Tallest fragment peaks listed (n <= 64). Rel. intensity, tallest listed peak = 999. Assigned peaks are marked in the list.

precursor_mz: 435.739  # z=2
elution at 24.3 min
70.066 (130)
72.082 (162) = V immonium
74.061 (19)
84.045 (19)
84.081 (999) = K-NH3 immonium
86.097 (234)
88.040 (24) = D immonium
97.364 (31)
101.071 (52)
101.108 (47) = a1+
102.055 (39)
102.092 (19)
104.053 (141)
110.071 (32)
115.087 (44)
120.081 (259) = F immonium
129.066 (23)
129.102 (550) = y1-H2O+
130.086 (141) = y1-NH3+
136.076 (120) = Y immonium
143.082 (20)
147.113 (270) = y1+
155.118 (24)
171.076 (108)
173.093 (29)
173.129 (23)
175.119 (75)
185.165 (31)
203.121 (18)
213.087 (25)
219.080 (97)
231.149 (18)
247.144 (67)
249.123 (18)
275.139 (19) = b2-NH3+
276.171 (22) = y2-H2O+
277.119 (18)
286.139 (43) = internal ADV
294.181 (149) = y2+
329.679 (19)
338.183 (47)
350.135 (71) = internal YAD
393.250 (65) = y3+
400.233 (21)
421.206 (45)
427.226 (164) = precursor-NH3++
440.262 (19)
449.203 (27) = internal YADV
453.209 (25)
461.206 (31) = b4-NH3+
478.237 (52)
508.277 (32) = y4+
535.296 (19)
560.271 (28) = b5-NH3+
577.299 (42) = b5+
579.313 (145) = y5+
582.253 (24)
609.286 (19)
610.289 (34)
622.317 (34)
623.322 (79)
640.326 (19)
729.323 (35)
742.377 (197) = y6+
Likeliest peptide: KYADVFK
ID confidence: 0.99
PTMs: none | Chemical formula: C42H63N9O11 | Theoretical neutral mass: 869.4647 Da | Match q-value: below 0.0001 | Protein: Aconitate hydratase (Pden_4301, A1BA21) | Protein positions: 636-642 | Neutral mass: 869.463 Da | Residues whose order the peaks leave open: none

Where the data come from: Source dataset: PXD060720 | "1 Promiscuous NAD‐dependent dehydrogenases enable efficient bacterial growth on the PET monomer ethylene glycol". Source organism: Paracoccus denitrificans SD1. Peptides were produced with trypsin as the protease. The mass spectrometer used was Orbitrap Exploris 480, with HCD as the fragmentation method.